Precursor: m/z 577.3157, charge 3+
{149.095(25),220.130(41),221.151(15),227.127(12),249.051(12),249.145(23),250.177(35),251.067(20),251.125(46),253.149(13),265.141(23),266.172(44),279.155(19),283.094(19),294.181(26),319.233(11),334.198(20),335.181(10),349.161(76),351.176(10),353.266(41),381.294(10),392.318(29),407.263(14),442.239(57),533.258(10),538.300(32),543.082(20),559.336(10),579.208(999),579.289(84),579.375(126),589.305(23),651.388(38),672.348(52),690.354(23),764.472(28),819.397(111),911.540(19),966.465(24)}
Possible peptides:
* (cam)-RLDFTEFLLMIFK	favoured, 70%
Peaks accounted for:
m/z 819.40: b6
m/z 442.24: b3
m/z 672.35: b5-18
m/z 651.39: y5
m/z 538.30: y4
m/z 764.47: y6
m/z 294.18: y2
m/z 966.47: b7
m/z 589.31: b4
m/z 690.35: b5
m/z 911.54: y7
m/z 407.26: y3

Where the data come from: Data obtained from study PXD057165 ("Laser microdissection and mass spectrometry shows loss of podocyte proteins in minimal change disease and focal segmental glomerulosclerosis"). The sample was obtained from Homo sapiens. Experimental condition: material: kidney glomeruli (laser-microdissected, FFPE biopsy); clinical group: control (time zero kidney transplant). Enzyme: trypsin. Instrument for these spectra: Q Exactive.